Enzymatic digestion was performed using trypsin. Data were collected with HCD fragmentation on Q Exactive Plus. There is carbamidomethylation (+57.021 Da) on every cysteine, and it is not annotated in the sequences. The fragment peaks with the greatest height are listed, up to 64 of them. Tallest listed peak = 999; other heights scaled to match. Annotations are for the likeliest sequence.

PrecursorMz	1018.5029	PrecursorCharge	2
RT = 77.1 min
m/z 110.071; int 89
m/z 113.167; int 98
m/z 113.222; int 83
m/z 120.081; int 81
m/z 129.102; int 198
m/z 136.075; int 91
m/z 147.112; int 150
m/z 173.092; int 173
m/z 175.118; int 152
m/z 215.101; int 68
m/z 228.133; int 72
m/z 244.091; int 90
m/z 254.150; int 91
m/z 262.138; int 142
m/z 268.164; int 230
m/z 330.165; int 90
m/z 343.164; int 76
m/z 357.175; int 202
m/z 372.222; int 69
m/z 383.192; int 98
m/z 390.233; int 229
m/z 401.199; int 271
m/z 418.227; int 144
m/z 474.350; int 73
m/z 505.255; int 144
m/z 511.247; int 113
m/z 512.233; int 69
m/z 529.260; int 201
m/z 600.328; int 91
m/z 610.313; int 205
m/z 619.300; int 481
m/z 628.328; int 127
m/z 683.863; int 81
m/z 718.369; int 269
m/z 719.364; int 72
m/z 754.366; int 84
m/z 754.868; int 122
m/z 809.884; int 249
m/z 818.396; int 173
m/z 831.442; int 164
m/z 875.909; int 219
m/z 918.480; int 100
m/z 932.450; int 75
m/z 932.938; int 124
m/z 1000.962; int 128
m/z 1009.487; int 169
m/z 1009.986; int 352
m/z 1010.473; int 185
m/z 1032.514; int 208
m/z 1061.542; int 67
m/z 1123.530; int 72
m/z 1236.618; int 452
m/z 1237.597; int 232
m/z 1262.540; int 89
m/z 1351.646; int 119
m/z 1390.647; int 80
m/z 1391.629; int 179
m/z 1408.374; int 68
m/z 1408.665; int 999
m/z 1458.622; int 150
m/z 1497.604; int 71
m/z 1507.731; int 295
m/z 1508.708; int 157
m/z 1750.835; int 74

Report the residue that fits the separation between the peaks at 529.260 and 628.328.
The separation is 99.068, consistent with valine (V) at residue mass 99.068.

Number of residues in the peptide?
Number of residues: 19.

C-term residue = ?
Lysine [K].

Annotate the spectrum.
imm. F at 120.081, y1-H2O at 129.102, y1 at 147.112, b2 at 173.092, int. QV at 228.133, int. DQ at 244.091, y2 at 262.138, b3-H2O at 268.164, int. TLD at 330.165, int. LDQ at 357.175, y3-H2O at 372.222, b4-H2O at 383.192, y3 at 390.233, b4 at 401.199, y4 at 505.255, b5-H2O at 511.247, b5-NH3 at 512.233, b5 at 529.260, a6 at 600.328, b6-H2O at 610.313, y5 at 619.300, b6 at 628.328, y6 at 718.369, y14^2 at 754.366, y14^2+i at 754.868, y15-NH3^2 at 809.884, y15^2 at 818.396, y7 at 831.442, y16^2 at 875.909, y8 at 918.480, y17^2 at 932.450, parent-H2O^2 at 1009.487, parent-NH3^2 at 1009.986, y9 at 1032.514, y11 at 1236.618, y12 at 1351.646, y13-H2O at 1390.647, y13-NH3 at 1391.629, y13 at 1408.665, y14 at 1507.731, y16 at 1750.835

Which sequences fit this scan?
ATLDQVGDGFNSLVNDKDK, very high, 99%

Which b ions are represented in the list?
b2, b4, b5 and b6.

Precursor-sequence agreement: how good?
+2.7 ppm, based on a calculated m/z of 1018.5002.

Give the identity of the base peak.
m/z 1408.665, ion y13, the last 13 residues (GDGFNSLVNDKDK), charge 1+.

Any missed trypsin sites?
Cleavage did not occur after K17; the total is 1.